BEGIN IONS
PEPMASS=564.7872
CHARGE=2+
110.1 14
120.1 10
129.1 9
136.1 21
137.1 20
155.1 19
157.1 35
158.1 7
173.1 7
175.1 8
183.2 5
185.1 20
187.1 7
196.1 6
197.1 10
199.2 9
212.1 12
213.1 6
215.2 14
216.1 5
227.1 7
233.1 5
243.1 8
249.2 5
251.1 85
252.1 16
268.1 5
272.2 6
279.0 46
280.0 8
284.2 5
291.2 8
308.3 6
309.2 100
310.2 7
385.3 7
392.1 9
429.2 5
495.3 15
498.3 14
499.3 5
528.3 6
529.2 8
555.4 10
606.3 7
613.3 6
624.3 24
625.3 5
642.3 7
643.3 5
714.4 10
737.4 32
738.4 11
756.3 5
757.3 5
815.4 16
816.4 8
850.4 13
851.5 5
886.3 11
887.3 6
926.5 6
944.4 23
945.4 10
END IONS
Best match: DYILEGEPGK(+8) (99%)
Modifications: a heavy SILAC label on K10 | Elemental formula: C44[13C]6H77N9[15N]2O18 | Calculated monoisotopic mass: 1127.5590 Da | Mass error: +0.7 ppm | Species: Homo sapiens | Residues whose order the peaks leave open: D1-Y2, G6-E7
Interpreted peaks:
136.1: imm Y
155.1: y_1
212.1: y_2
251.1: a_2
279.0: b_2
291.2: y_3-H2O
309.2: y_3
392.1: b_3
495.3: y_5
498.3: y_9-H2O^2
624.3: y_6
625.3: y_6 isotope
737.4: y_7
738.4: y_7 isotope
850.4: y_8
851.5: y_8 isotope

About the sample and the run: Species of origin: Homo sapiens. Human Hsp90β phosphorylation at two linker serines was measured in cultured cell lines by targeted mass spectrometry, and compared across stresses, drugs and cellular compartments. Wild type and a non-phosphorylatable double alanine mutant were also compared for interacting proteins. Instrument: Orbitrap Fusion. Fragment m/z values are accurate only to about 0.5.